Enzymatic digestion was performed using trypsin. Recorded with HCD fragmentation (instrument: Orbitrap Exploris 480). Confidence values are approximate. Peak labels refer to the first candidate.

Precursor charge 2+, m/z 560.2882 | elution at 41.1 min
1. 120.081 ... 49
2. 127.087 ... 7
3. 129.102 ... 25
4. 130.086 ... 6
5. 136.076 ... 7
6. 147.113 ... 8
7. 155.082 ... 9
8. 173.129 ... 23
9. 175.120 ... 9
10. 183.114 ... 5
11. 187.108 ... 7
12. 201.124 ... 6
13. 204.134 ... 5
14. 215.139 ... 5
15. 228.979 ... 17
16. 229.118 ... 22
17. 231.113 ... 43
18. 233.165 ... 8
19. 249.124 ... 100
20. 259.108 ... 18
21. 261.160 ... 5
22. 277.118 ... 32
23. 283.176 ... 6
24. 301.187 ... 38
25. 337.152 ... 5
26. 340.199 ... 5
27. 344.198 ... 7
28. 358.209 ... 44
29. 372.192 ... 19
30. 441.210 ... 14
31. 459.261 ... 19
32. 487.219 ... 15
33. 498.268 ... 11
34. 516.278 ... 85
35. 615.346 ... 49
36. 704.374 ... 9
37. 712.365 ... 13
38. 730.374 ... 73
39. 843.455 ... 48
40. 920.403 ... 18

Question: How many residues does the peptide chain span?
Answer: A total of 11 residues.

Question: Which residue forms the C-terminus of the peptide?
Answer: That is lysine (K).

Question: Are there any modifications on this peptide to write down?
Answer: No, none.

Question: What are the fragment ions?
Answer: y1 (147.113); y2 (204.134); y3 (301.187); y4 (358.209); y5 (459.261); y6 (516.278); y7 (615.346); y8 (730.374); y9 (843.455); b2 (277.118); y1-H2O (129.102); y1-NH3 (130.086); y2-NH3 (187.108); y3-H2O (283.176); y4-H2O (340.199); y6-H2O (498.268); y8-H2O (712.365); b2-H2O (259.108); b3-H2O (372.192); b4-H2O (487.219); a2 (249.124); GP-CO internal (127.087); GP internal (155.082); LD-CO internal (201.124); LD internal (229.118); FL-CO internal (233.165); FL internal (261.160); imm(F) (120.081)

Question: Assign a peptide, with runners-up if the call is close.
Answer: EFLDVGTGPGK
How sure: 99%

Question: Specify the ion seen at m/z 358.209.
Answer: At m/z 358.209 the ion is y4, which denotes the last 4 residues (GPGK), charge 1+.

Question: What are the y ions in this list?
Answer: y1, y2, y3, y4, y5, y6, y7, y8 and y9.